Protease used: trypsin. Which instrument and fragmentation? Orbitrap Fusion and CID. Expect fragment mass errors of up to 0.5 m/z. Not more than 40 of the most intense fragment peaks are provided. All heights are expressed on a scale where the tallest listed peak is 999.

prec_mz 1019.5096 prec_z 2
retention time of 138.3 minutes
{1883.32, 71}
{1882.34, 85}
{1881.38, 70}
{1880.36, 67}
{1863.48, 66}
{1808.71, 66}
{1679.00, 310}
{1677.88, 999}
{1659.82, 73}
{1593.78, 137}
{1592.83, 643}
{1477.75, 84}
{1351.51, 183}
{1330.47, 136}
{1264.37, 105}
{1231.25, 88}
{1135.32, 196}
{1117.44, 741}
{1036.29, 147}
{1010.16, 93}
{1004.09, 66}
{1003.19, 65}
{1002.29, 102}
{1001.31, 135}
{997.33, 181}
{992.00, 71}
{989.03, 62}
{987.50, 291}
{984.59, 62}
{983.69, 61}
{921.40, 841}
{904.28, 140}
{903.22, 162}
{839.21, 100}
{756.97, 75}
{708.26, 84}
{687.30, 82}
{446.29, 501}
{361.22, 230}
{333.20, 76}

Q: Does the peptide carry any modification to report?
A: Yes, namely a TMT 6/10/11-plex tag on the N-terminus.

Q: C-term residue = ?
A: Residue: arginine (R).

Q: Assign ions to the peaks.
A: 446.29 y4 | 708.26 y6 +FD | 921.40 y8 +NV | 1036.29 y9 +D | 1135.32 y10 +V | 1264.37 y11 +E | 1351.51 y12 +S | 1677.88 y15 +PTQ | 839.21 y15++ | 361.22 b1 +[TMT6plex]-M | 687.30 b4 +PTQ | 903.22 b6 +SE | 1117.44 b8 +VD | 1231.25 b9 +N | 1330.47 b10 +V | 1477.75 b11 +F | 1592.83 b12 +D | 1659.82 y15-H2O | 984.59 b7-H2O | 333.20 a1 | 1010.16 p-H2O++ | 1593.78 b12 13C | 1679.00 y15 13C

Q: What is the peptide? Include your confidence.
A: [TMT6plex]-MPTQSEVDNVFDTGLR
Conf.: 0.99

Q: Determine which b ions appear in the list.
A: b1, b4, b6, b8, b9, b10, b11 and b12.

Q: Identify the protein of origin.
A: Autophagy-related protein 101 (ATG101, Q9BSB4), residues 168 to 183.

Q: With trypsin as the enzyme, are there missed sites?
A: There are none.